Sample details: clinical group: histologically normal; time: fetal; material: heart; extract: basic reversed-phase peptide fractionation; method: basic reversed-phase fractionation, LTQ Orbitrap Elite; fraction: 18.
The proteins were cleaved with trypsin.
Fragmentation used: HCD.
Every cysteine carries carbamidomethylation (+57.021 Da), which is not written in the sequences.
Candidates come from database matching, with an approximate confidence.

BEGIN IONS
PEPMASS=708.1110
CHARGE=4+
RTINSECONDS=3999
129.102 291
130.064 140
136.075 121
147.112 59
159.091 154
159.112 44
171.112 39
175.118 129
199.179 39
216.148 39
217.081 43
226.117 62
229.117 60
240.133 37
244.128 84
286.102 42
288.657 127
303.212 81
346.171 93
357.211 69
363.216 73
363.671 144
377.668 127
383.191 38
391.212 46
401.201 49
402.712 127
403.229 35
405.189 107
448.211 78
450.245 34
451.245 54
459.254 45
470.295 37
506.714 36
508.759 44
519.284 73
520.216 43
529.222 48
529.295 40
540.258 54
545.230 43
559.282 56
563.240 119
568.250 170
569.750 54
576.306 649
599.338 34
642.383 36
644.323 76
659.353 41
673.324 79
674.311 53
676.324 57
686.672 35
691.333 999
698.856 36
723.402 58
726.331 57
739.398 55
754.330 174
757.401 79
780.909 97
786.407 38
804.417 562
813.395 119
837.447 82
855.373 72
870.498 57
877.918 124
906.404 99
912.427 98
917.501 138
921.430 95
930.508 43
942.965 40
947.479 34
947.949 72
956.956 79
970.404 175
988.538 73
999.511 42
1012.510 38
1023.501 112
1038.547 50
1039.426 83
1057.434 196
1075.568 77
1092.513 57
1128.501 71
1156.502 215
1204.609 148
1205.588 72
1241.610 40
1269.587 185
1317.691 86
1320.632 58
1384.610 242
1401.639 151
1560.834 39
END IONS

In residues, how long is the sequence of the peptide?
24 amino acid residues.

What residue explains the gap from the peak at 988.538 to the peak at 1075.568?
For a gap of 87.030, the match is serine (S), with residue mass 87.032.

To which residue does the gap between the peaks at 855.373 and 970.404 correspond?
Observed 115.031, residue mass 115.027, matched to aspartate (D).

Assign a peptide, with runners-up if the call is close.
RTM[+15.9949]YWTDSVLDKIESALLDGSERK
Conf.: 99%

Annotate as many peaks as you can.
147.112 -> y1; 303.212 -> y2; 519.284 -> y4; 576.306 -> y5; 288.657 -> y5^2+; 691.333 -> y6; 346.171 -> y6^2+; 804.417 -> y7; 402.712 -> y7^2+; 917.501 -> y8; 459.254 -> y8^2+; 988.538 -> y9; 1075.568 -> y10; 1204.609 -> y11; 1317.691 -> y12; 659.353 -> y12^2+; 723.402 -> y13^2+; 780.909 -> y14^2+; 837.447 -> y15^2+; 930.508 -> y17^2+; 1038.547 -> y19^2+; 405.189 -> b3; 568.250 -> b4; 754.330 -> b5; 377.668 -> b5^2+; 855.373 -> b6; 970.404 -> b7; 1057.434 -> b8; 529.222 -> b8^2+; 1156.502 -> b9; 1269.587 -> b10; 1384.610 -> b11; 813.395 -> b13^2+; 877.918 -> b14^2+; 921.430 -> b15^2+; 956.956 -> b16^2+; 129.102 -> y1-H2O; 559.282 -> y5-NH3; 673.324 -> y6-H2O; 674.311 -> y6-NH3; 786.407 -> y7-H2O; 450.245 -> y8-H2O^2+; 906.404 -> b7-CH4SO; 1039.426 -> b8-H2O; 520.216 -> b8-H2O^2+; 569.750 -> b9-H2O^2+; 1205.588 -> b10-CH4SO; 912.427 -> b15-H2O^2+; 947.949 -> b16-H2O^2+; 540.258 -> a4; 726.331 -> a5; 1128.501 -> a9; 217.081 -> internal TD; 229.117 -> internal LD; 244.128 -> internal DK; 357.211 -> internal LDK; 401.201 -> internal IESA; 470.295 -> internal LDKI; 136.075 -> Y immonium; 159.091 -> W immonium

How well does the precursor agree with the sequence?
m/z calculated: 708.1076. Resulting error: +4.7 ppm.

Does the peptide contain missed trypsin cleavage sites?
Missed after R1, K12 and R23; count 3.

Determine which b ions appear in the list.
b3, b4, b5, b6, b7, b8, b9, b10, b11, b13, b14, b15 and b16.